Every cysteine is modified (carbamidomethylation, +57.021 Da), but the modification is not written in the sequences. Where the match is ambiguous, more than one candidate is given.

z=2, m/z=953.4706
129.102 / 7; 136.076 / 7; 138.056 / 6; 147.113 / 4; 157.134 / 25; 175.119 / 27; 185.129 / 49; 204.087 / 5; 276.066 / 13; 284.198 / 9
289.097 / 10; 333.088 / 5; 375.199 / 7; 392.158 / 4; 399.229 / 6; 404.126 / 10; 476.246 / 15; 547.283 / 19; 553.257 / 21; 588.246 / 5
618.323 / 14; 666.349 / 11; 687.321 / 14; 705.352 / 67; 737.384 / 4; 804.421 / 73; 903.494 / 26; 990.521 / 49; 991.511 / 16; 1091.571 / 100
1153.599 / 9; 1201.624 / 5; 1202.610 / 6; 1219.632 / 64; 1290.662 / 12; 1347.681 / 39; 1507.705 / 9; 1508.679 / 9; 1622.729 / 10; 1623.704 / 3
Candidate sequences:
* ALVDCGAQTSVVSAATAER (very high)
Modified residues: only the fixed ones; Elemental formula: C77H132N24O30S; Precursor error: +0.2 ppm; Matched intensity: 86%; Bond coverage: 16 of 18; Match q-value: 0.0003; From protein: DNA-damage inducible protein DDI1-like protein (Tb09.160.2990, Q38FA2); Protein positions: 179-197
Fragment annotation:
1091.571,y11
804.421,y8
705.352,y7
1219.632,y12
185.129,b2
990.521,y10
1347.681,y14
175.119,y1
903.494,y9
157.134,a2
547.283,y5
476.246,y4
618.323,y6
687.321,b7
276.066,internal DC
1290.662,y13
404.126,internal DCGA
289.097,internal CGA
1622.729,y16
284.198,b3
1507.705,y15
375.199,y3
399.229,b4
1202.610,y12-NH3
333.088,internal DCG
1201.624,y12-H2O

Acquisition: Species of origin: Trypanosoma brucei. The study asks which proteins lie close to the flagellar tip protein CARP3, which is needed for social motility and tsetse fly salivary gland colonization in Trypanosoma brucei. Sample conditions: material: cells; time: bloodstream form. The digestion used trypsin. Data were collected on Q Exactive. These are deconvoluted peaks, so an ion of higher charge, the precursor included, can appear at its 1+ m/z.